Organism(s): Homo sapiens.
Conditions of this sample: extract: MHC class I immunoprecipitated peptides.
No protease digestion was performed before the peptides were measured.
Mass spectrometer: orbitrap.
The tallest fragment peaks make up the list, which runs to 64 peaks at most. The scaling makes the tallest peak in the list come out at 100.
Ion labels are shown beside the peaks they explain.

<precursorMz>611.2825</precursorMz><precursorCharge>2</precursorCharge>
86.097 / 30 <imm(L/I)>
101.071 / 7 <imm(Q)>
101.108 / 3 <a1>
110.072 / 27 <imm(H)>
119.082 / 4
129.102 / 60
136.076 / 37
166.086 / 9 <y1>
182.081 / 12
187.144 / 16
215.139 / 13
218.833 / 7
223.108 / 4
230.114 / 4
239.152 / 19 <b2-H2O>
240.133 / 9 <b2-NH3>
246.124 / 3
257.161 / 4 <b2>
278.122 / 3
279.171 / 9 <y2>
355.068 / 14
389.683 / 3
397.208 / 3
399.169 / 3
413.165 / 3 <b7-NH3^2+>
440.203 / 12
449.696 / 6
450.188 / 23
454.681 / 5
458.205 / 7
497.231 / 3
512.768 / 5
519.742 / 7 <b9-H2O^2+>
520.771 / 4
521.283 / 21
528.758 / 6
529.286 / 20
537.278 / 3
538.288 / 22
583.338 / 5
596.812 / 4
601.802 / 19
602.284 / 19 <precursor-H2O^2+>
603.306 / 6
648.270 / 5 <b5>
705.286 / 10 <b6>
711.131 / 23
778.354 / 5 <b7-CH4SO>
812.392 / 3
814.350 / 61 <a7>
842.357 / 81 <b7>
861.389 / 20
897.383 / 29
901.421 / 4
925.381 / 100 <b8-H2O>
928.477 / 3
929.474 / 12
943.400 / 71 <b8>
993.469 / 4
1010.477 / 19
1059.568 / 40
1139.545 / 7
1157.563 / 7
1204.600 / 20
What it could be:
* KQM(ox)EDGHTLF | 0.99
PTMs: oxidation on M3; Chemical formula: C52H80N14O18S; Precursor mass error: +0.7 ppm; Protein's organism: Homo sapiens; Measured neutral mass: 1220.550 Da; Stretches of unproven order: K1-Q2, M3-D5